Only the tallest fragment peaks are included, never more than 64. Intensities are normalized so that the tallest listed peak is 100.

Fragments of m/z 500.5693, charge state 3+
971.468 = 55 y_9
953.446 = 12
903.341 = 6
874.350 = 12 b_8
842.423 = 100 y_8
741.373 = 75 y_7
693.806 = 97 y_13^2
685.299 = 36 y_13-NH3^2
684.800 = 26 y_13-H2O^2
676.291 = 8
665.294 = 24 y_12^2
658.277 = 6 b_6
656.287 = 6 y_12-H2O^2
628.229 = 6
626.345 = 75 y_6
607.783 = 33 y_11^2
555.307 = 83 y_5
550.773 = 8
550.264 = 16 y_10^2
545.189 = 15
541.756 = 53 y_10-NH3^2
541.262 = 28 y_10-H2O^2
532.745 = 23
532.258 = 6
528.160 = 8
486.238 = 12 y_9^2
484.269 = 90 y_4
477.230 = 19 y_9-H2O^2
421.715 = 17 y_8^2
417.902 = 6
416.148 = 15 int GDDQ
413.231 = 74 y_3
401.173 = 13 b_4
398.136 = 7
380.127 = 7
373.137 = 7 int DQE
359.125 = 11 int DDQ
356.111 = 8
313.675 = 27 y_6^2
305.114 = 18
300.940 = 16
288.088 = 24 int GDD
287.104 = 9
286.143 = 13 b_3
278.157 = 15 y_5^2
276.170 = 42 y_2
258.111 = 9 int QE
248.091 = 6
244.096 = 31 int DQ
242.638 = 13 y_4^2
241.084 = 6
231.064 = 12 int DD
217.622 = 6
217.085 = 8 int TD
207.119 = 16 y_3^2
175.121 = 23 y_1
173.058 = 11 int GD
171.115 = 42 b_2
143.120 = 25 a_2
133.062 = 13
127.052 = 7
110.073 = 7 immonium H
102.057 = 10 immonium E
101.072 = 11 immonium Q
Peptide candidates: {"IGDDQETDAAAHTR": 0.99}
Monoisotopic mass: 1498.6648 Da
Precursor mass error: +14.2 ppm
Explained intensity: 87%
Bond coverage: 13 of 13
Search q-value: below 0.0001
Observed mass: 1498.686 Da

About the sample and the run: The sample: material: bacterial cells; medium: meat simulation medium; time: exponential growth phase. Enzyme: trypsin. Acquisition: HCD on Q Exactive HF-X.